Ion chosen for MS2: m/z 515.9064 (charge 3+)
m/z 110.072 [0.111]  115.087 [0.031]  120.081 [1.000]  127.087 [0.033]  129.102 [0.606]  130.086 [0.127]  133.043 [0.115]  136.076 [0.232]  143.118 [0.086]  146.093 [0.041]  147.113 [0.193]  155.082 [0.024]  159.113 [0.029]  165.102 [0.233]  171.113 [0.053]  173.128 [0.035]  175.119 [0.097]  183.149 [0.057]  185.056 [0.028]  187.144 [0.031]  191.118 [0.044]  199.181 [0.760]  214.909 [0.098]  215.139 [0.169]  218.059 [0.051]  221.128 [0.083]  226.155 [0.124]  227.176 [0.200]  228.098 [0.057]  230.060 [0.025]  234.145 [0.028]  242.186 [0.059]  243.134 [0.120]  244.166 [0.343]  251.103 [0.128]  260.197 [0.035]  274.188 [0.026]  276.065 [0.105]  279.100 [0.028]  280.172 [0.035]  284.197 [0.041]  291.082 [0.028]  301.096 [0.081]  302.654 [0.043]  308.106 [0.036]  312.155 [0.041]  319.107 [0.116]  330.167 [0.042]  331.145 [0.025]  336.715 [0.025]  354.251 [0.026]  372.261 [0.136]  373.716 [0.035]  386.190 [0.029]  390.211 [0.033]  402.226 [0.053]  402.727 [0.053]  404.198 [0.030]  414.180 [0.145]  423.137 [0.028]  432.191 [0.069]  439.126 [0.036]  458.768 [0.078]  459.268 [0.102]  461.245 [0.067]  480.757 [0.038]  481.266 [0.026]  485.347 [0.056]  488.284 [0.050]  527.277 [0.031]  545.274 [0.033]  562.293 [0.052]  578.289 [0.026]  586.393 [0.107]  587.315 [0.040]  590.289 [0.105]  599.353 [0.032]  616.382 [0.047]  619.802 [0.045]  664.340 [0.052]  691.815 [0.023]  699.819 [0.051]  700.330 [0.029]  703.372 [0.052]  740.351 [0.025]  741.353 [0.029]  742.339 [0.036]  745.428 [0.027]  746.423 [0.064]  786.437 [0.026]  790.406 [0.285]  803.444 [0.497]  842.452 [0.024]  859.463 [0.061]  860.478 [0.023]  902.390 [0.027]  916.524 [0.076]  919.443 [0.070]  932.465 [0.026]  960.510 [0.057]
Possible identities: {"FC(+57.02)DYTNEKNNLK": "99%"}
Monoisotopic mass: 1544.6929 Da
Mass error: +2.9 ppm
Explained intensity: 31%
Backbone bonds with an ion: 10 of 11
Source protein: Thylakoid lumenal 17.4 kDa protein, chloroplastic (LOC100841350, A0A0Q3FCC2)
Position in protein: 107-118
Species: Brachypodium distachyon
Neutral mass: 1544.697 Da
Marked peaks: 120.081 is immonium F; 129.102 is y1-H2O; 130.086 is y1-NH3; 133.043 is immonium C(cam); 136.076 is immonium Y; 147.113 is y1; 242.186 is y2-H2O; 260.197 is y2; 308.106 is b2; 423.137 is b3; 439.126 is int(C(+57.02)DY); 480.757 is y8²⁺; 488.284 is y4; 562.293 is y9²⁺; 599.353 is y5-NH3; 616.382 is y5; 619.802 is y10²⁺; 699.819 is y11²⁺; 745.428 is y6; 859.463 is y7; 960.510 is y8

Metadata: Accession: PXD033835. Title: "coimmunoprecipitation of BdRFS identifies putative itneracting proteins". Species of origin: Brachypodium distachyon. Experimental condition: material: leaf; health: healthy; extract: co-immunoprecipitation eluate, in-gel trypsin digest. Proteolysis was carried out with trypsin. Data were collected with HCD fragmentation on Q Exactive HF.